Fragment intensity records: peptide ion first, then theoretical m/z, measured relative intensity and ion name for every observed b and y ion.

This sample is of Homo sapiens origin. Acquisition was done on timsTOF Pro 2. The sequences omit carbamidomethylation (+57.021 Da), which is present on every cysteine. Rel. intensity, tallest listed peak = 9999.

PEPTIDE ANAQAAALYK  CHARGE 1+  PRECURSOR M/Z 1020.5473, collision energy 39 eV
423.2602 <9355> y3
456.2201 <6235> b5
494.2973 <3332> y4
527.2573 <5483> b6
598.2944 <9140> b7
636.3715 <8066> y6
711.3784 <9999> b8

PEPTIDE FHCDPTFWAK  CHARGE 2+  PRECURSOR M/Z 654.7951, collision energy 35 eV
285.1346 <8324> b2
404.2292 <4411> y3
445.1653 <3772> b3
551.2977 <2597> y4
560.1922 <9999> b4
652.3453 <2812> y5
657.2449 <2491> b5
749.3981 <6406> y6
758.2927 <2099> b6
864.4250 <3737> y7
905.3610 <2099> b7
1024.4557 <5444> y8
1091.4403 <2099> b8
1161.5146 <2846> y9

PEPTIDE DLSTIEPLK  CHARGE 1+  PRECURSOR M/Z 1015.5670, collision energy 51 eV
260.1969 <6244> y2
357.2496 <9999> y3
417.1980 <5146> b4
486.2922 <5029> y4
530.2820 <6762> b5
599.3763 <4392> y5
659.3246 <3989> b6
787.4560 <3469> y7

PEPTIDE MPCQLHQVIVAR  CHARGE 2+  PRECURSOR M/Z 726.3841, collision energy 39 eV
175.1190 <391> y1
229.1005 <410> b2
246.1561 <643> y2
345.2245 <2391> y3
389.1312 <3659> b3
458.3085 <2455> y4
517.1898 <2258> b4
557.3770 <3488> y5
630.2738 <2031> b5
685.4355 <4743> y6
767.3327 <2220> b6
822.4944 <9999> y7
895.3913 <1060> b7
935.5785 <4170> y8
994.4597 <1003> b8
1063.6371 <2668> y9
1107.5438 <997> b9
1206.6122 <530> b10
1223.6677 <2264> y10
1320.7205 <543> y11

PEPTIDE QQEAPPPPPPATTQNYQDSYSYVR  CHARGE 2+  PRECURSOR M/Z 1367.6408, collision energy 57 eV
257.1244 <8627> b2
457.2041 <9999> b4
554.2569 <8759> b5
774.3781 <2680> y6
845.4152 <7778> b8

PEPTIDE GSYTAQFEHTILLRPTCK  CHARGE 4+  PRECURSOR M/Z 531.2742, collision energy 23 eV
409.1718 <9999> b4
505.2439 <9267> y4
551.3260 <7797> y9^2
608.2675 <565> b6
619.8555 <7909> y10^2
661.3450 <9774> y5
684.3768 <8983> y11^2
757.9110 <6948> y12^2
774.4291 <4633> y6
821.9403 <4238> y13^2
857.4589 <4914> y14^2
857.9492 <8642> b15^2
887.5131 <8359> y7
908.4730 <2033> b16^2
1000.5972 <2881> y8

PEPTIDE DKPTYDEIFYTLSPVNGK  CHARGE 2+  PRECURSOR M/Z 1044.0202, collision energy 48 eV
514.2984 <6513> y5
601.3304 <9999> y6
714.4145 <3027> y7
720.3199 <7826> b6
815.4622 <6645> y8
849.3625 <4343> b7
978.5255 <592> y9
1109.5150 <3027> b9
1125.5939 <4538> y10
1272.5782 <3552> b10

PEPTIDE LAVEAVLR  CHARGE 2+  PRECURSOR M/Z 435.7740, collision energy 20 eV
284.1969 <1601> b3
288.2030 <2080> y2
387.2714 <1990> y3
413.2395 <1601> b4
458.3085 <4663> y4
484.2766 <1163> b5
583.3450 <2093> b6
587.3511 <9999> y5
686.4196 <7065> y6
757.4567 <4533> y7

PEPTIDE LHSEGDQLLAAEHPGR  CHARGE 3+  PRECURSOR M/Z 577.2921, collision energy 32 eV
251.1503 <3088> b2
320.1403 <2793> b6^2
329.1932 <5195> y3
333.6695 <2597> y6^2
369.1881 <5688> y7^2
384.1696 <3921> b7^2
425.7301 <2719> y8^2
440.7116 <2573> b8^2
466.2521 <9999> y4
467.2249 <1741> b4
595.2947 <3676> y5
632.3256 <4143> y12^2
639.2733 <2868> b6
666.3318 <8188> y6
696.8469 <2768> y13^2
701.3415 <221> b13^2
737.3689 <8749> y7
740.3630 <2206> y14^2
767.3318 <7768> b7
850.4530 <5737> y8
880.4159 <7011> b8
963.5370 <2254> y9
993.5000 <490> b9
1064.5371 <2844> b10
1091.5956 <539> y10
1263.6440 <1372> y12
1264.6168 <1838> b12